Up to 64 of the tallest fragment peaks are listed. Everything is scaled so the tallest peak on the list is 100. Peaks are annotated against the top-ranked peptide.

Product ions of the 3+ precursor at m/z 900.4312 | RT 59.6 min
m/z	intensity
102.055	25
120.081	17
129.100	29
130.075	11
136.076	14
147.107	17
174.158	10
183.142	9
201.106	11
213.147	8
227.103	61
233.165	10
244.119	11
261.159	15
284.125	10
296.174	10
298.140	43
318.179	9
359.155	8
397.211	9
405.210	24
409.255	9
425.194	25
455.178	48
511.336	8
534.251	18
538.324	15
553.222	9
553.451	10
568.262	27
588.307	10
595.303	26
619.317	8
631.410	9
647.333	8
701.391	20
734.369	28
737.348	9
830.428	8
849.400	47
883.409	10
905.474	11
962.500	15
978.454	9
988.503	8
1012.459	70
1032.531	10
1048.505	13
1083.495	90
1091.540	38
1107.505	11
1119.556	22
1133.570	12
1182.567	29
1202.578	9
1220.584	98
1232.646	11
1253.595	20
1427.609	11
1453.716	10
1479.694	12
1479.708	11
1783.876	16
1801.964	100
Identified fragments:
- 261.159: y2 +NK
- 318.179: y3 +G
- 405.210: y4 +S
- 534.251: y5 +E
- 647.333: y6 +L
- 734.369: y7 +S
- 849.400: y8 +D
- 1012.459: y9 +Y
- 1083.495: y10 +A
- 1182.567: y11 +V
- 1253.595: y12 +A
- 1479.694: y14 +PE
- 538.324: b5
- 701.391: b6 +Y
- 905.474: b8 +FG
- 962.500: b9 +G
- 1091.540: b10 +E
- 1220.584: b11 +E
- 1202.578: b11-H2O
- 227.103: internal EP
- 298.140: internal PEA
- 397.211: internal PEAV
- 588.307: internal PVVEY
- 102.055: E immonium
- 120.081: F immonium
- 136.076: Y immonium
Rank 1: IPVVEYFGGEEPEAVAYDSLESGNK
Match confidence: secure, 99%
Modifications: none
Chemical formula: C121H179N27O43
Monoisotopic mass: 2698.2650 Da
Precursor mass error: +2.5 ppm
Share of listed intensity explained: 56%
Bond coverage: 17 of 24
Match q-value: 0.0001
Neutral mass: 2698.272 Da

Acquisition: Protease: trypsin.